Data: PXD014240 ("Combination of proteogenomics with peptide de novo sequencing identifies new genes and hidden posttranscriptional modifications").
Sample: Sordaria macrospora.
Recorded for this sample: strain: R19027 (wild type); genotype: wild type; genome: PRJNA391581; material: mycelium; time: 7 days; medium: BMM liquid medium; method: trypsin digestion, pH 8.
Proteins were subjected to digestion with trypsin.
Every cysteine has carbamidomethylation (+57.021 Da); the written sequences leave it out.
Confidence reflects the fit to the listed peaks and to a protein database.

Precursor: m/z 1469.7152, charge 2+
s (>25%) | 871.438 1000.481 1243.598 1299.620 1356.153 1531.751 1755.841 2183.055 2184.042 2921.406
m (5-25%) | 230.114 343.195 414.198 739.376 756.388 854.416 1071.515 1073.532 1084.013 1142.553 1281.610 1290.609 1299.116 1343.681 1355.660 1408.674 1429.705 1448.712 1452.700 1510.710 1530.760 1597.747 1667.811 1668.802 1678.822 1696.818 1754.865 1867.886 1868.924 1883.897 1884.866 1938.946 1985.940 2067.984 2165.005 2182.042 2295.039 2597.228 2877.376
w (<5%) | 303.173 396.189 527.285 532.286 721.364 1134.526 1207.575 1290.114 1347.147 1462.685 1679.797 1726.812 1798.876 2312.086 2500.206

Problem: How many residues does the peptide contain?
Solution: 27 residues in total.

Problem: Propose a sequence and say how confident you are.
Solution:
  TQLPSTQPTTESHTSVTAAEPNQQTQR, probability 0.99

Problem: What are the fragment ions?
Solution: y20 isotope = 2184.042, y7 = 871.438, y11 = 1243.598, y20 = 2183.055, y8 = 1000.481, y13 = 1429.705, y10 = 1142.553, b20 = 2067.984, b2 = 230.114, y9 = 1071.515, PSTQ internal = 414.198, y14 = 1530.760, b7 = 756.388, y16 = 1754.865, y17 = 1883.897, b19 = 1938.946, b18 = 1867.886, y7-NH3 = 854.416, b13 = 1408.674, y15 = 1667.811, b7-NH3 = 739.376, b3 = 343.195, b16-NH3 = 1678.822, b21 = 2165.005, y24-NH3²⁺ = 1290.114, y4 = 532.286, y2 = 303.173, b5 = 527.285